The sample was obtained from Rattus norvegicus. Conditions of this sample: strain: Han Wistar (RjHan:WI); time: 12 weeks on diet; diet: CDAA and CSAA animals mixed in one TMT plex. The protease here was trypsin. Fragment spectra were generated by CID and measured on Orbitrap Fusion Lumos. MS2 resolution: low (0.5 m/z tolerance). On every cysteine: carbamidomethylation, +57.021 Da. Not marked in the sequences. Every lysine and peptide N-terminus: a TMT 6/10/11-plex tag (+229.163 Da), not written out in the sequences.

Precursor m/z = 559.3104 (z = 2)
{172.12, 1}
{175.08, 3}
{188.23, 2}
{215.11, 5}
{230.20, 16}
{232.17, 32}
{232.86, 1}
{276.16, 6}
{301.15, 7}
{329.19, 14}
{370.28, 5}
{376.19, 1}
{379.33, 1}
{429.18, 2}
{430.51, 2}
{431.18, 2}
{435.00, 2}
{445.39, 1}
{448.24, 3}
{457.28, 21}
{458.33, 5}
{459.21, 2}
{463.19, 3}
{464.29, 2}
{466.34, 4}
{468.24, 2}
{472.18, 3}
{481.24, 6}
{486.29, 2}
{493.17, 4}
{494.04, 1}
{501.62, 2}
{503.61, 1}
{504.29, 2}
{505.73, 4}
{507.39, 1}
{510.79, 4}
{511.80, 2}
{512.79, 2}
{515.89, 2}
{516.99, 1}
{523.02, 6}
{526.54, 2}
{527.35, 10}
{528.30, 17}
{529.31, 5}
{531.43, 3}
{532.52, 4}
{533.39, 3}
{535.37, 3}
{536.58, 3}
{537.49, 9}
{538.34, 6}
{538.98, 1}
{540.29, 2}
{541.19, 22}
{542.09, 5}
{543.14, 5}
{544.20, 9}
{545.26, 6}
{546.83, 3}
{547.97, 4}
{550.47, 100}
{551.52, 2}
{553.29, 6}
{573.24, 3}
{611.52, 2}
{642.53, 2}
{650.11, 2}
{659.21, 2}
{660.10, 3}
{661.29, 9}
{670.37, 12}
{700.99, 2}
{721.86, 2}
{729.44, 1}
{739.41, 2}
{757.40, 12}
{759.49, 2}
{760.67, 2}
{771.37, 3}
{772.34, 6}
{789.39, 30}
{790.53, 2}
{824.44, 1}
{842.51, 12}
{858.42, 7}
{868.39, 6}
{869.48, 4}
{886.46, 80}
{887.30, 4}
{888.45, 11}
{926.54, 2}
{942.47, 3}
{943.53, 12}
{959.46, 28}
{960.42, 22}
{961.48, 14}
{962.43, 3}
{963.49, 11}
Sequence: VQVNSEGR
Certainty: near certain
PTMs: only the fixed ones | Chemical formula: C43[13C]4H81N14[15N]O16 | Theoretical neutral mass: 1116.6090 Da | Mass error: -2.5 ppm | Bond coverage: 6 of 7 | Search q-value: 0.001 | From protein: Pyridine nucleotide-disulfide oxidoreductase domain-containing protein 2 (Pyroxd2, Q68FT3) | Residues: 314-321 | Measured neutral mass: 1116.606 Da | Order taken from the database: V3-N4
Matched peaks: y1 = 175.08, y2 = 232.17, y4 = 448.24, y6 = 661.29, y7 = 789.39, b1 = 329.19, b2 = 457.28, b4 = 670.37, b5 = 757.40, b6 = 886.46, b7 = 943.53, y2-NH3 = 215.11, y5-H2O = 544.20, y7-H2O = 771.37, y7-NH3 = 772.34, b6-H2O = 868.39, a1 = 301.15, a3 = 528.30, a6 = 858.42, parent-H2O++ = 550.47, b2 M+1 = 458.33, y7 M+1 = 790.53, b6 M+1 = 887.30